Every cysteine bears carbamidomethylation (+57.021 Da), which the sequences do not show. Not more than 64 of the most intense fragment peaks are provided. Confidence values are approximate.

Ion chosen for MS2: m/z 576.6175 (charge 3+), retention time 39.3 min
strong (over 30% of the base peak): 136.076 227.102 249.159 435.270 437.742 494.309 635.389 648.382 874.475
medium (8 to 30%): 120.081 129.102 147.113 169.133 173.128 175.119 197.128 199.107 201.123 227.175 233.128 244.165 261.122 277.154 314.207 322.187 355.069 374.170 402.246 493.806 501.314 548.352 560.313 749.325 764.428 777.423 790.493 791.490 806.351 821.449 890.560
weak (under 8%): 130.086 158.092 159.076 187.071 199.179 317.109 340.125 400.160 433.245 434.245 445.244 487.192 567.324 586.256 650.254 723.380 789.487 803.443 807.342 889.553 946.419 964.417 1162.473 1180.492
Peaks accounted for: {"y1": 175.119, "y2": 322.187, "y3": 435.270, "y4": 548.352, "y5": 635.389, "y6": 764.428, "y7": 821.449, "b5": 586.256, "b6": 749.325, "b7": 806.351, "b9": 964.417, "b11": 1180.492, "y1-NH3": 158.092, "y7-H2O": 803.443, "b11-H2O": 1162.473, "SLL internal": 314.207, "SDH internal": 340.125, "DHF internal": 400.160, "SDHF internal": 487.192, "F immonium": 120.081, "Y immonium": 136.076}
First choice: VSDHFYGTGESLLFR
Confidence: confident, 99%
PTMs: none
Theoretical neutral mass: 1726.8315 Da
Precursor error: -0.5 ppm
Matched intensity: 33%
Species: Nezara viridula
Observed mass: 1726.831 Da
Order not fixed by the main ion series: V1-F5

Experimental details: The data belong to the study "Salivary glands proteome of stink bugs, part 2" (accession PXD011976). Sample species: Nezara viridula. Recorded for this sample: material: salivary glands; sex and stage: mature female; extract: soluble protein extract, trypsin digest. Protease: trypsin. Measurements were performed with Q Exactive Plus as the instrument.